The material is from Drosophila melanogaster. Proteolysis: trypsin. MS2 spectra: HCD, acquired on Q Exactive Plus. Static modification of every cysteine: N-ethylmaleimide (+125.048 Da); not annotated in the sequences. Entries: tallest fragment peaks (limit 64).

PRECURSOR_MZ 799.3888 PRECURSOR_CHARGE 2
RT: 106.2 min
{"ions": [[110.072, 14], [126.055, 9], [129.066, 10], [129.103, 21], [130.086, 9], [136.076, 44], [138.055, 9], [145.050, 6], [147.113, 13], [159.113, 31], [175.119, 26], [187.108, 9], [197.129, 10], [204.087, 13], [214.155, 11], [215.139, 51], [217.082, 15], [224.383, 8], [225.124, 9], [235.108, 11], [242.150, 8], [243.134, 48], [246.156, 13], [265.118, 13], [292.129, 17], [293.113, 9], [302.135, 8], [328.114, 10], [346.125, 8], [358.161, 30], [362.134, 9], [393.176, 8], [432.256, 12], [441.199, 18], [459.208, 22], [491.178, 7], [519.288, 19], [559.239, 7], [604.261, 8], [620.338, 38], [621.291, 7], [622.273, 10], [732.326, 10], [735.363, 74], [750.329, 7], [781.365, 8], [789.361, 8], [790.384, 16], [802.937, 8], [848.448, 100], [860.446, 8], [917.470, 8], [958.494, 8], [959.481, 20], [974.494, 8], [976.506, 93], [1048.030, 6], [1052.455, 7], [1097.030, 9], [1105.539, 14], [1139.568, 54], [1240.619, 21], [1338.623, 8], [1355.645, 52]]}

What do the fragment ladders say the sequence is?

For precursor m/z 799.3888 and charge 2+: neutral mass 1596.763 Da.

y series, read from the C-terminus, beginning at water plus a proton (19.018):
y1 175.119: +156.101 = R
y2 246.156: +71.037 = A
y4 432.256: +186.100 = a gap consistent with S + V
y5 519.288: +87.032 = S
y6 620.338: +101.050 = T
y7 735.363: +115.025 = D
y8 848.448: +113.085 = L/I
y9 976.506: +128.058 = Q
y10 1139.568: +163.062 = Y
y11 1240.619: +101.051 = T
y12 1355.645: +115.026 = D
Taking the last y ion from MH+ leaves 242.13 = a gap consistent with E + L/I, or K + N

The b ladder begins at 1.007 (a proton) and is read from the N-terminus:
b2 243.134: +242.127 = a gap consistent with E + L/I, or K + N
b3 358.161: +115.027 = D
b4 459.208: +101.047 = T
b5 622.273: +163.065 = Y
b6 750.329: +128.056 = Q

Result: [gap 242.127]DTYQLDTS[gap 186.100]AR, incomplete where a mass is shown. Mass does not tell L from I, so L stands for either.

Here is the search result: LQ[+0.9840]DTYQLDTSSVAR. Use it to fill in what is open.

The gap of 242.127 is LQ[+0.9840], calculated 242.127.
The gap of 186.100 is SV, calculated 186.100.
Peptide mass: 1596.763 Da (calculated).

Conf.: high
Ions assigned: 136.076 [imm. Y] | 159.113 [int(SV-CO)] | 175.119 [y_1] | 187.108 [int(SV)] | 214.155 [int(QL-CO)] | 215.139 [a_2] | 217.082 [int(DT)] | 225.124 [b_2-H2O] | 242.150 [int(QL)] | 243.134 [b_2] | 246.156 [y_2] | 265.118 [int(TY)] | 292.129 [int(YQ)] | 328.114 [int(Q[+0.9840]DT-H2O)] | 346.125 [int(Q[+0.9840]DT)] | 358.161 [b_3] | 393.176 [int(TYQ)] | 432.256 [y_4] | 441.199 [b_4-H2O] | 459.208 [b_4] | 519.288 [y_5] | 604.261 [b_5-H2O] | 620.338 [y_6] | 622.273 [b_5] | 732.326 [b_6-H2O] | 735.363 [y_7] | 750.329 [b_6] | 790.384 [precursor-H2O 2+] | 848.448 [y_8] | 958.494 [y_9-H2O] | 959.481 [y_9-NH3] | 976.506 [y_9] | 1139.568 [y_10] | 1240.619 [y_11] | 1338.623 [y_12-NH3] | 1355.645 [y_12]